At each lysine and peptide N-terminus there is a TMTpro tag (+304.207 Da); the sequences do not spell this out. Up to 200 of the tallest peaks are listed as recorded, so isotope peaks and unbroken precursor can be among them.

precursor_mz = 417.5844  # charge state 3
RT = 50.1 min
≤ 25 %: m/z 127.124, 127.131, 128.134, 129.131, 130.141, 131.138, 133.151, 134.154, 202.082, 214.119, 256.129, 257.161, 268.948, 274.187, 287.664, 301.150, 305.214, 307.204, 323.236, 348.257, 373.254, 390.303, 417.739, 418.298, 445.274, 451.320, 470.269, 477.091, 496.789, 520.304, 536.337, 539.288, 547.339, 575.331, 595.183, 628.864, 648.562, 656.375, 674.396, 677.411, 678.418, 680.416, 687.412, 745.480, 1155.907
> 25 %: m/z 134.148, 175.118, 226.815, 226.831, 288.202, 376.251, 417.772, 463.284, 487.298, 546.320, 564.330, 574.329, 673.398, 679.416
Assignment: ASTISNVVR (confident)
Modified residues: only the fixed ones
Molecular formula: C47[13C]7H96N14[15N]2O17
Calculated mass: 1249.7315 Da
Explained intensity: 60%
Cleavages seen: 8 of 8
Peak annotations:
m/z 127.124: tag reporter
m/z 127.131: tag reporter
m/z 128.134: tag reporter
m/z 129.131: tag reporter
m/z 130.141: tag reporter
m/z 131.138: tag reporter
m/z 133.151: tag reporter
m/z 134.148: tag reporter
m/z 134.154: tag reporter
m/z 175.118: y1
m/z 202.082: int. SN
m/z 214.119: int. NV
m/z 257.161: y2-NH3
m/z 274.187: y2
m/z 301.150: int. SNV
m/z 305.214: cleaved tag
m/z 348.257: a1
m/z 373.254: y3
m/z 376.251: b1
m/z 445.274: b2-H2O
m/z 463.284: b2
m/z 470.269: y4-NH3
m/z 487.298: y4
m/z 536.337: a3
m/z 546.320: b3-H2O
m/z 564.330: b3
m/z 574.329: y5
m/z 575.331: y5 13C
m/z 677.411: b4
m/z 678.418: b4 13C
m/z 687.412: y6

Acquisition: Proteins were subjected to digestion with trypsin. What were the spectra measured on? Orbitrap Fusion Lumos.